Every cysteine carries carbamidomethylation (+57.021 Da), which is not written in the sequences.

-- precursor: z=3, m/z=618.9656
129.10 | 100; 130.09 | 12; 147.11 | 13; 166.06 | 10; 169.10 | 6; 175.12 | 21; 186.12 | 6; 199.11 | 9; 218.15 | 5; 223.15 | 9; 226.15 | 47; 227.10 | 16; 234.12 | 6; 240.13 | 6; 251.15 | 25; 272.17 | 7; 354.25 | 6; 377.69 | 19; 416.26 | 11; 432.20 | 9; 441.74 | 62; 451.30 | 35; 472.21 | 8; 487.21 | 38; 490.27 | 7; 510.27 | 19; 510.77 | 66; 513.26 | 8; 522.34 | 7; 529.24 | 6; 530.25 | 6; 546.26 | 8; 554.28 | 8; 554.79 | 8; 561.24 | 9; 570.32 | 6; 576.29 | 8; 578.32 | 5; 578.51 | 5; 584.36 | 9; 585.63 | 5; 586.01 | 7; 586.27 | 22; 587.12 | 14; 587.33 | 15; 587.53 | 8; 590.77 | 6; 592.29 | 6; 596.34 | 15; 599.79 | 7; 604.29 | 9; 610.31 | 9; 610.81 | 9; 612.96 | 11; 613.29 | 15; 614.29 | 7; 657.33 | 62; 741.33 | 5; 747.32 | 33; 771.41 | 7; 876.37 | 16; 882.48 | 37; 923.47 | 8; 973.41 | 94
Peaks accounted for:
175.12  y1
186.12  int. GK
199.11  int. PE-CO
226.15  int. KP
227.10  int. PE
272.17  y2
354.25  int. KPK
377.69  b7++
432.20  y3
441.74  b8++
451.30  int. KPKP
472.21  b4
487.21  y7++
490.27  b9++
529.24  b5
554.79  b10++
561.24  y4
599.79  y9++
612.96  prec-H2O+++
613.29  prec-NH3+++
657.33  b6
747.32  y5
876.37  y6
882.48  b8
973.41  y7
Interpretation: GREEGKPKPEWECPR [near certain]
Modifications: only the fixed ones; Precursor error: -5.0 ppm; Explained intensity: 54%; Taxon: Mus musculus; Precursor neutral mass: 1853.875 Da; Order not shown by the fragments: G1-E4

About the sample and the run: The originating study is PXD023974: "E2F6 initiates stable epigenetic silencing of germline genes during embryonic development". Taxonomy: Mus musculus. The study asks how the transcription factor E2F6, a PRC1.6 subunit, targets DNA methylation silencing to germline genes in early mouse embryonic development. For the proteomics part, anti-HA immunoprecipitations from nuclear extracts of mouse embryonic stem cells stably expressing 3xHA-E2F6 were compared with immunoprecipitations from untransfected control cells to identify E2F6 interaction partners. Recorded for this sample: strain: E14TG2a embryonic stem cells; material: nuclear extract; genotype: control (no tagged E2F6); treatment: anti-HA immunoprecipitation. Acquisition was done on Q Exactive Plus.